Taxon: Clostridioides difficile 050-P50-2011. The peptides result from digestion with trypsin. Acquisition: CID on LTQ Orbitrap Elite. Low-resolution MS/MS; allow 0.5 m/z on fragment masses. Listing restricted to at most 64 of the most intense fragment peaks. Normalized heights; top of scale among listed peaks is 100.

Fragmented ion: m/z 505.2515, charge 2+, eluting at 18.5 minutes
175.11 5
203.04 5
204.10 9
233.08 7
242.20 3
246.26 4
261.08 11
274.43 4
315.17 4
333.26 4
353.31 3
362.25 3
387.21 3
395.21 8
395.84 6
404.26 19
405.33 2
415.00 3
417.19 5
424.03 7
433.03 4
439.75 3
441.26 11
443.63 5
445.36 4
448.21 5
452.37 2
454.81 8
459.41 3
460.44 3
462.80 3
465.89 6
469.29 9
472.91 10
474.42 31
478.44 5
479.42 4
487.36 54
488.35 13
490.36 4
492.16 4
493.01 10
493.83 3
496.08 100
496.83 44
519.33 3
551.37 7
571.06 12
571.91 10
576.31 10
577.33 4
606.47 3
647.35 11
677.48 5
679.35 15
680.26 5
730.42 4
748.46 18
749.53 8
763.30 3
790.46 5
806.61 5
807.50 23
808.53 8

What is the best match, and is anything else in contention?
TTQQFAEGK (secure)

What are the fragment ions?
y2: 204.10
y3: 333.26
y4: 404.26
y5: 551.37
y6: 679.35
y7: 807.50
y8(2+): 454.81
b5: 606.47
b6: 677.48
y3-H2O: 315.17
y4-NH3: 387.21
y7-NH3: 790.46
b4-H2O: 441.26
a2: 175.11
parent-H2O(2+): 496.08
y4+i: 405.33
y6+i: 680.26
y7+i: 808.53

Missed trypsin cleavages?
The peptide contains none.

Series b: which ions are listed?
b5 and b6.